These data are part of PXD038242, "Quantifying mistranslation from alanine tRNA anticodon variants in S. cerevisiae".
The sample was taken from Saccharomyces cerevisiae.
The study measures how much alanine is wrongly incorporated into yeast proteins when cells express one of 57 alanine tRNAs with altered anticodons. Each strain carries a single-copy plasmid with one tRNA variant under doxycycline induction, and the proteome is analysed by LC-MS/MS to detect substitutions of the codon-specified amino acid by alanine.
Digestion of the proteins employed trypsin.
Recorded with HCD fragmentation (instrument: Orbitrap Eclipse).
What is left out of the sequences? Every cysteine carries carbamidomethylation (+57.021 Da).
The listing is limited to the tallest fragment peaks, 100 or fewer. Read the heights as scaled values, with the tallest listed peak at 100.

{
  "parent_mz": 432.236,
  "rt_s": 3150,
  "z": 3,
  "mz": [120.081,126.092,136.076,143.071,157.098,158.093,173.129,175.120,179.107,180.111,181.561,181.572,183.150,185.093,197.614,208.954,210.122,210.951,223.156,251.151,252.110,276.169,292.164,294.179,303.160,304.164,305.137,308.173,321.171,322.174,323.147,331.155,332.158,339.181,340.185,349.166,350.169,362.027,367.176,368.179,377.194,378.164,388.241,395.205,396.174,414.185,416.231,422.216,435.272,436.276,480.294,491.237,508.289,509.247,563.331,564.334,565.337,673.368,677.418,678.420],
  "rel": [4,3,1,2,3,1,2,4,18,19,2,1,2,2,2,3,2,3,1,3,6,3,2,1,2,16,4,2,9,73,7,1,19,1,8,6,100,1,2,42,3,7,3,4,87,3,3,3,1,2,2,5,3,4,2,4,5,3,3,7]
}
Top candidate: HNAVSLSK(ac)HLF (0.70)
Labelled peaks: 323.147 is b3, 252.110 is b2, 491.237 is b5-H2O, 305.137 is b3-H2O, 509.247 is b5, 120.081 is immonium F, 126.092 is immonium K(ac)-NH3, 422.216 is b4, 673.368 is y5, 416.231 is y3, 303.160 is b6-NH3++